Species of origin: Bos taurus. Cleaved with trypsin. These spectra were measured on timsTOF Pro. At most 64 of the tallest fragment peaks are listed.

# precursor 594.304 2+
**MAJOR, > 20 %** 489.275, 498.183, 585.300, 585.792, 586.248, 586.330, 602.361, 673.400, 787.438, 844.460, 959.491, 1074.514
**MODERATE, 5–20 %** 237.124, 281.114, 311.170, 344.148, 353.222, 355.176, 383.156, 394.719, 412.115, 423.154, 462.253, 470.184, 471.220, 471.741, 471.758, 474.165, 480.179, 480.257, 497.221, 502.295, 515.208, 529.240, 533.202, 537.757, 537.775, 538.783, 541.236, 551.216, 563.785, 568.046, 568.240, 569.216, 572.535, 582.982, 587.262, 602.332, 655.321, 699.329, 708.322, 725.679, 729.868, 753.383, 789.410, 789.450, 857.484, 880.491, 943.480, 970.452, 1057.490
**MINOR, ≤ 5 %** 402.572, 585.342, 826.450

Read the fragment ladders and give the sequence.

Precursor neutral mass is 1186.593 Da (m/z 594.304, charge state 2+).

Stepping through the y ions from the C-terminus, beginning from water plus a proton (19.018):
y 489.275: +470.257 = residues not identified by this step
y 602.361: +113.086 = L/I
y 673.400: +71.039 = A
y 787.438: +114.038 = N
y 844.460: +57.022 = G
y 959.491: +115.031 = possibly D
y 1074.514: +115.023 = D
Remainder from the last y ion to MH+: 113.09 = L/I

b ladder as read from the N-terminus, with a proton (1.007) as the base:
b 344.148: +343.141 = residues not identified by this step
b 515.208: +171.060 = possibly G + N (order not shown)
b 586.248: +71.040 = A
b 699.329: +113.081 = L/I
Remainder from the last b ion to MH+ minus water: 470.26 = residues not identified by this step

Together the steps give LD(115.031 Da)GNAL(470.257 Da), with each open stretch written as its mass. Any L could be I.

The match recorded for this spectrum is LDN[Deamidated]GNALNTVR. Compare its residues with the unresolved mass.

N[Deamidated] weighs 115.027, for the gap of 115.031.
NTVR weighs 470.260, for the gap of 470.257.
Total: 1186.594 Da calculated, 1186.593 Da from the precursor.

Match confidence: 99%
Assigned peaks: y_5 602.361 | y_9 959.491 | y_4 489.275 | y_6 673.400 | precursor-H2O++ 585.300 | precursor-NH3++ 585.792 | y_8 844.460 | b_5-NH3 498.183 | y_10 1074.514 | y_7 787.438 | b_6 586.248 | b_3 344.148 | b_5 515.208 | y_9-NH3++ 471.741 | b_4-H2O 383.156 | y_10-NH3 1057.490 | b_6-H2O 568.240 | b_6-NH3 569.216 | y_10++ 537.757 | b_7 699.329 | y_10-NH3++ 529.240 | y_5-NH3 585.342 | y_8-H2O 826.450